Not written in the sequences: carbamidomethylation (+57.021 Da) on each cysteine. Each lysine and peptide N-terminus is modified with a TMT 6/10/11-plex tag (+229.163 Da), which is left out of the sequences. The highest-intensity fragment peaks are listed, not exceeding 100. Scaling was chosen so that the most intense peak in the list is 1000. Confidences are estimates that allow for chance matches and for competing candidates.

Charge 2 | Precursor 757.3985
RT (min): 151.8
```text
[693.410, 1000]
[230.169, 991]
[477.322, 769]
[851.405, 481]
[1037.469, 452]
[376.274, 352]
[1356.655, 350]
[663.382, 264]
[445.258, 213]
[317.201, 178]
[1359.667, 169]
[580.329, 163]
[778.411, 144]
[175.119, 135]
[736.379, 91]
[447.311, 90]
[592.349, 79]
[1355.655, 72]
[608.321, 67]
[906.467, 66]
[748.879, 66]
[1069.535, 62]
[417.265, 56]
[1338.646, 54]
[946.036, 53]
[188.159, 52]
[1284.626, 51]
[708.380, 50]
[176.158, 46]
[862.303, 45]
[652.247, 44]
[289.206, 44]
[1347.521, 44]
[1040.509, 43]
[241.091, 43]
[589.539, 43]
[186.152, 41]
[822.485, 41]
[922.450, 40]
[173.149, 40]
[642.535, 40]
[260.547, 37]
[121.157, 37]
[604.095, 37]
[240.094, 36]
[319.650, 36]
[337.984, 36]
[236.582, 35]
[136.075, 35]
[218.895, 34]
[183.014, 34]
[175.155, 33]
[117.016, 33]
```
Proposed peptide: SQYQDADTK, probability 99%
Molecular formula: C59[13C]8H106N14[15N]2O23 | Theoretical neutral mass: 1512.7826 Da | Mass error: -0.1 ppm | Cleavages seen: 8 of 8 | Protein match: Calcium-transporting ATPase (CHLRE_12g505350v5, A0A2K3D2Z5) | Location: 942-950 | Organism: Chlamydomonas reinhardtii | Neutral mass: 1512.782 Da | Residues the ladder does not order: none
Explained peaks: imm(Y) 136.075 | cleaved tag 230.169 | a1 289.206 | b1 317.201 | y1 376.274 | a2 417.265 | b2 445.258 | y2 477.322 | a3 580.329 | y3 592.349 | b3 608.321 | y4 663.382 | a4 708.380 | b4 736.379 | p-17(2+) 748.879 | y5 778.411 | b5 851.405 | y6 906.467 | b6 922.450 | b7 1037.469 | y7 1069.535

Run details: Source organism: Chlamydomonas reinhardtii. The proteins underwent trypsin digestion. Precursors were fragmented using HCD.